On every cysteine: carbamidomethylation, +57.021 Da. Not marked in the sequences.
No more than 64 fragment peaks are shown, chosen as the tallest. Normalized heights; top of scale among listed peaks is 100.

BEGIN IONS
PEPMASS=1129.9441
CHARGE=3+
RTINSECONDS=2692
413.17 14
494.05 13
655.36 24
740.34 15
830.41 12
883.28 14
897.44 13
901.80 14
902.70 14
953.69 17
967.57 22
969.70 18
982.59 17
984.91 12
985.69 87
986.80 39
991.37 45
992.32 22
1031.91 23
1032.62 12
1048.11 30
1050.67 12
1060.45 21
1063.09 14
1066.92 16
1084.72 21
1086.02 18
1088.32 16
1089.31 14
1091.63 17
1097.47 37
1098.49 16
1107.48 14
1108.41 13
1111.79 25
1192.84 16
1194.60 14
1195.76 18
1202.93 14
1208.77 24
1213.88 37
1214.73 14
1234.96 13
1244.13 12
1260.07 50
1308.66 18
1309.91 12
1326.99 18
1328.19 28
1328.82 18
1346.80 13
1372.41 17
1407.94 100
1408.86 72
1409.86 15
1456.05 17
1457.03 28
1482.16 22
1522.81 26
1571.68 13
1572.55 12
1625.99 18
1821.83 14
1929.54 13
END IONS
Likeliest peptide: VLNVGYSHPVEIVPEEGIEIEVPSQTKVVVK (99%)
Elemental formula: C154H251N37O48; Share of listed intensity explained: 45%; Cleavages seen: 12 of 30; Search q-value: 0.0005; Protein: Large ribosomal subunit protein uL6 (rplF, P46898); Neutral mass: 3386.810 Da; Termini: one end was not made by the enzyme; Order taken from the database: V1-V4, G5-S7, P9-E11, P14-E16, G17-I18, P23-K31
Fragment assignments: 901.80 is b17-H2O^2+, 985.69 is y9, 986.80 is y9 iso1, 991.37 is y18^2+, 1031.91 is b19^2+ or y19-H2O^2+, 1084.72 is y10, 1088.32 is b20^2+ or y20-H2O^2+, 1097.47 is y20^2+, 1195.76 is b11 or y11-H2O, 1213.88 is y11, 1214.73 is y11 iso1, 1260.07 is y23^2+, 1308.66 is b12, 1309.91 is y12-NH3, 1326.99 is y12, 1328.19 is y24^2+, 1407.94 is b13, 1456.05 is y13, 1482.16 is y27^2+, 1625.99 is y15

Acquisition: The sample under study is from Bacillus subtilis subsp. subtilis str. 168. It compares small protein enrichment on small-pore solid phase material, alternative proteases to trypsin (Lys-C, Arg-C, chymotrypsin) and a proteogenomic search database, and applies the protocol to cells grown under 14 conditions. Sample details: strain: 168 trp+; material: cells (intracellular proteins); extract: Arg-C digest; method: LTQ Orbitrap Elite, CID. The protease here was trypsin. Fragmentation = CID. Fragments were measured at unit resolution, so match them within 0.5 m/z.